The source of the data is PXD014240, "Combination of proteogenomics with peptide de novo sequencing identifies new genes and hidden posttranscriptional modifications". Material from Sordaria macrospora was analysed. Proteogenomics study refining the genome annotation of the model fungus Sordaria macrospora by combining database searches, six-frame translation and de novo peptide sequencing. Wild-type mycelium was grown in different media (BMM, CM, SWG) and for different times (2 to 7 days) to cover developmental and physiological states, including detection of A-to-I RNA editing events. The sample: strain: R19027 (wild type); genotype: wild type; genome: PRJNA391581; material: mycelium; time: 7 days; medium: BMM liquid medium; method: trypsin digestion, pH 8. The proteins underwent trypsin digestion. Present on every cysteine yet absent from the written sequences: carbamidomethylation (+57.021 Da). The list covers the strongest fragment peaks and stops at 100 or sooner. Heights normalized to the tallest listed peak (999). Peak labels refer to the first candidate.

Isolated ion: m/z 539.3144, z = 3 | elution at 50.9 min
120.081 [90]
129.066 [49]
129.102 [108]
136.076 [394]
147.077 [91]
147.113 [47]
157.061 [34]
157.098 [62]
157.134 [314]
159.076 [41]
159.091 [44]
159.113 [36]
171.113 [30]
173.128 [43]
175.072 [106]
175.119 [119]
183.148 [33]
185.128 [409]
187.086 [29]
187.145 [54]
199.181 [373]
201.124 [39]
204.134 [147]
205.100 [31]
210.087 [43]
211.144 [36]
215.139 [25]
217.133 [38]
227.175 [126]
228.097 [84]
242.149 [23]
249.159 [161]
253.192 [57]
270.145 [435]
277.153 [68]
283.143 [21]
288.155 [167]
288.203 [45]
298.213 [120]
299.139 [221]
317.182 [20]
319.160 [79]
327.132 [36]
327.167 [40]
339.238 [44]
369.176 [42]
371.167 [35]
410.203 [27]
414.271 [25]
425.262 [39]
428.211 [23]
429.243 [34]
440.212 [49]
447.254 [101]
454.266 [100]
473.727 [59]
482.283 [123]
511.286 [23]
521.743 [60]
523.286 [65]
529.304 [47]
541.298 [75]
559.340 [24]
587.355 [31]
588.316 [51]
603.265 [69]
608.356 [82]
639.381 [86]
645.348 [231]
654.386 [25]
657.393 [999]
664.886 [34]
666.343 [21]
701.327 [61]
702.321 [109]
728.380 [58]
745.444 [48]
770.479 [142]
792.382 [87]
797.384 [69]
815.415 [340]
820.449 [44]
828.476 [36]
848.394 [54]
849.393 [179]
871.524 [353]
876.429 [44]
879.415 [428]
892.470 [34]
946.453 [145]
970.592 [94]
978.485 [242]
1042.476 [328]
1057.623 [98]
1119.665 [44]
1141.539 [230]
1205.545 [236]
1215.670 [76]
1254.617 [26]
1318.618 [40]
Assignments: 147.113 is y1, 204.134 is y2, 319.160 is y3, 447.254 is y4, 657.393 is y6, 770.479 is y7, 871.524 is y8, 970.592 is y9, 1057.623 is y10, 608.356 is y12^2+, 664.886 is y13^2+, 175.072 is b2, 288.155 is b3, 129.102 is y1-H2O, 429.243 is y4-H2O, 157.061 is b2-H2O, 270.145 is b3-H2O, 541.298 is b6-H2O, 147.077 is a2, 339.238 is int. PIK, 454.266 is int. PIKN(+0.98), 511.286 is int. PIKN(+0.98)G
Proposed sequence: SSLIGTSVTIPIKN(+0.98)GK
Reliability: 0.99
PTMs: deamidation on N14
Error: +1.3 ppm
Matched intensity: 31%
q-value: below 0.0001
From protein: Uncharacterized protein (SMACR_01967, A0A8S8ZPQ4)
Position in protein: 178-193
Taxon: Sordaria macrospora
Observed mass: 1614.921 Da